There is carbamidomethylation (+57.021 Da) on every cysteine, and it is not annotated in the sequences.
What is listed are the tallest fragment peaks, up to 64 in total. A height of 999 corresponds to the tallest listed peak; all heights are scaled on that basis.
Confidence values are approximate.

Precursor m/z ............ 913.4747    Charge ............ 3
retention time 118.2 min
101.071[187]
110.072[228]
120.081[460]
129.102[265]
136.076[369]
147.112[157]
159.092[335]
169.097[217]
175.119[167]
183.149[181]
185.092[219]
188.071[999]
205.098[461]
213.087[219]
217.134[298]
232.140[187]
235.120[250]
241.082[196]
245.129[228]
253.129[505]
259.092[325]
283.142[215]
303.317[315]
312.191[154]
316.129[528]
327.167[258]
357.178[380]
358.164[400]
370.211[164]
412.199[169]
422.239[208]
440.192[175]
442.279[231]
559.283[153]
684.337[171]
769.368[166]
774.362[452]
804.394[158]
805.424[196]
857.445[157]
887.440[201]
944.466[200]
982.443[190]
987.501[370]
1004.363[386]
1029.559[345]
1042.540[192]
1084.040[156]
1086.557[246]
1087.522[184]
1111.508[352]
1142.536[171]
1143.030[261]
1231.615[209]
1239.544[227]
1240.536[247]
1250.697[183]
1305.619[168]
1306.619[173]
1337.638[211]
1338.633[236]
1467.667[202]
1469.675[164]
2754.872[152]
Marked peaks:
253.129: y2 +PH
987.501: y8
1086.557: y9 +V
805.424: y14^2
684.337: b6
1042.540: b10
440.192: b4-NH3
101.071: imm Q
110.072: imm H
136.076: imm Y
159.092: imm W
Candidate sequences:
- WGVNVQTLSGSPANLQVYQAIMKPH	probable
Molecular formula: C123H192N34O35S; Calculated mass: 2737.4010 Da; Bond coverage: 6 of 24; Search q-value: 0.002; From protein: Serine hydroxymethyltransferase, cytosolic (SHM2, O13426); Position in protein: 103-127; Organism: Candida albicans; Order not shown by the fragments: W1-Q6, T7-G10, P12-Q16, Y18-K23, P24-H25

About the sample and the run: Digestion: trypsin. The method of fragmentation was HCD.